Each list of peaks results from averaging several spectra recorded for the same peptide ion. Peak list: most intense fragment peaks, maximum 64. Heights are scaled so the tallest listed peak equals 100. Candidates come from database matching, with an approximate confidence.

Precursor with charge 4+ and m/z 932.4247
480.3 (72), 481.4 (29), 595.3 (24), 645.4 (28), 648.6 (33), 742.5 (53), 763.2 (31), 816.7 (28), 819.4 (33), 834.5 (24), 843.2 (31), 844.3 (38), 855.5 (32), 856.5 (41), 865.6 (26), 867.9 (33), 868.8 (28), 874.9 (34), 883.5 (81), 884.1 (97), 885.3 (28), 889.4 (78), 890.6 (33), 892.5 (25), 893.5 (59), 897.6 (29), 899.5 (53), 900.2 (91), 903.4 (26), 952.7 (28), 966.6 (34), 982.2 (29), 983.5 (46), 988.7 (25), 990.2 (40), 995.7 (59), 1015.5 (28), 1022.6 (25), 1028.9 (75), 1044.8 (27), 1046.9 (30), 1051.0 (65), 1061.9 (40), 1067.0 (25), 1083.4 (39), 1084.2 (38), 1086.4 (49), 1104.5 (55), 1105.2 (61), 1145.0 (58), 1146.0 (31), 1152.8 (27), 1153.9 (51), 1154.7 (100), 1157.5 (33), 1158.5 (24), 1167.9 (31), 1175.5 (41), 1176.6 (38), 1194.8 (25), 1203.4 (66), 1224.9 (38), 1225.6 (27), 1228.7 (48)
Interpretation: [+42.0106]-MEDKVEDAGSAFVDLDKIVNDDS[+79.9663]KQLFDFGEK - low or MEDK[+42.0106]VEDAGSAFVDLDKIVNDDS[+79.9663]KQLFDFGEK - low
Marked peaks (best match): y4 (480.3), y4 13C (481.4), y5 (595.3), b5 (645.4), y6 (742.5), y7 (855.5), b7 (889.4), y16^2 (982.2), y8 (983.5), b10 (1104.5), y19^2 (1153.9), b21^2 (1167.9), b11 (1175.5), b11 13C (1176.6), y20^2 (1203.4)

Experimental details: The analysed material came from Plasmodium falciparum. How were the ions fragmented? By CID. Fragment tolerance: 0.5 m/z.